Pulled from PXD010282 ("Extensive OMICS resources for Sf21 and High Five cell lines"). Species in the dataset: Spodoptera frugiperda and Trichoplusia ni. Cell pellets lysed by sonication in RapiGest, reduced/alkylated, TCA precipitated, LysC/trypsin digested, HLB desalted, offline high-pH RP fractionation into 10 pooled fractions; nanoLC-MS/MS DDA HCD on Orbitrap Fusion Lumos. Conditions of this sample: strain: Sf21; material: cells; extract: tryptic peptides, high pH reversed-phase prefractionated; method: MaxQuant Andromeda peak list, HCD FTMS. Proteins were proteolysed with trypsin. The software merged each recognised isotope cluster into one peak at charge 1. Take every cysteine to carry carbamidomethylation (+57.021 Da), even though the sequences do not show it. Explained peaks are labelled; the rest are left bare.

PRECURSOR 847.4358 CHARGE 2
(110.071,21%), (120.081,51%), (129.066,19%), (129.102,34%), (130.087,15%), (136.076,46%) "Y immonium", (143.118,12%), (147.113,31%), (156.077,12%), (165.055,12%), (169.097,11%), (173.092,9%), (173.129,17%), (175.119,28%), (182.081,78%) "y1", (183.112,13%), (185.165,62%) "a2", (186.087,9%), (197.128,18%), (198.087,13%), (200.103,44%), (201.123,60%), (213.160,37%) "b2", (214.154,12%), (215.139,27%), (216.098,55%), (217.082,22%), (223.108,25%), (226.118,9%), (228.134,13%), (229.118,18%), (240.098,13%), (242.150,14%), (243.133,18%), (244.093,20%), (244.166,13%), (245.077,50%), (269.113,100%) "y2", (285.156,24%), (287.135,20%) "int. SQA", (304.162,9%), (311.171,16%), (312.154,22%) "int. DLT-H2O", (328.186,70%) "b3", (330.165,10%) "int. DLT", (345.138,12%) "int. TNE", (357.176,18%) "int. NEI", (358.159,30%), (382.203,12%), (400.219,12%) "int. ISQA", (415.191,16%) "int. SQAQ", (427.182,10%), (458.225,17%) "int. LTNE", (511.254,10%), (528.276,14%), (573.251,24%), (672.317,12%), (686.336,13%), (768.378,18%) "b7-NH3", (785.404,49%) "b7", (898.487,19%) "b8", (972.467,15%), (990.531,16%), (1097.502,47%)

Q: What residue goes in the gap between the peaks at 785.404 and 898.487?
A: With a residue mass of 113.084, leucine or isoleucine (L/I) matches the gap of 113.083.

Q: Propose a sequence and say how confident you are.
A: IVDLTNEISQAQISY [0.99]

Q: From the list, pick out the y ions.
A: y1 and y2.